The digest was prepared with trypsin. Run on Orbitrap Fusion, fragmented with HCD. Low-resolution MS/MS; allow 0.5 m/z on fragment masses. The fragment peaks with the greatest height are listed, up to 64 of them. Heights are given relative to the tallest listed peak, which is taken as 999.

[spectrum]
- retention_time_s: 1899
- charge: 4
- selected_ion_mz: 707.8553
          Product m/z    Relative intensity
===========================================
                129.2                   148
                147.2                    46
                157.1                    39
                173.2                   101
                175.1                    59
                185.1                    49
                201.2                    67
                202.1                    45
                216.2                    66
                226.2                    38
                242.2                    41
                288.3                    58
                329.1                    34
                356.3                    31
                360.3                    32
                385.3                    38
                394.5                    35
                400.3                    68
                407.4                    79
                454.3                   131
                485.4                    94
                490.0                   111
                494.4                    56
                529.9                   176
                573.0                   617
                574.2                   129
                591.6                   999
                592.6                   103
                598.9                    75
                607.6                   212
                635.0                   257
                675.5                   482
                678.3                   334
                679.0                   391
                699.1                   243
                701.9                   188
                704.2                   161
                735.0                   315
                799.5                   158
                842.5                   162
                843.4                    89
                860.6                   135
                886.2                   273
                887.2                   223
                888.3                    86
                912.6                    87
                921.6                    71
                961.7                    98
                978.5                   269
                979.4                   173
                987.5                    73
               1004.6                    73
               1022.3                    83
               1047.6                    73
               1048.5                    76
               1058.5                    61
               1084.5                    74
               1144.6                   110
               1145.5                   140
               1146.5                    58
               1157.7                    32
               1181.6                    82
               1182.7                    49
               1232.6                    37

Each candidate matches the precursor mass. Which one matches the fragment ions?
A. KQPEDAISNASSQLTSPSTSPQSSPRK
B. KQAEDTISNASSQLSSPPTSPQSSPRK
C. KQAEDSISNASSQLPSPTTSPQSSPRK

KQAEDTISNASSQLSSPPTSPQSSPRK (B). A count of matched b and y ions gives 16 for A, 26 for B and 10 for C.

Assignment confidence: very strong, 99%
Ion assignments:
129.2  b2(2+)
529.9  b10(2+)
573.0  b11(2+)
635.0  y12(2+)
678.3  y13(2+)
735.0  y14(2+)
842.5  y16(2+)
886.2  y8 or y17(2+)
978.5  y19(2+)
1022.3  y20(2+)
1058.5  b10
1084.5  y10
1145.5  b11
1146.5  b11+i
1181.6  y11
1182.7  y11+i
1232.6  b12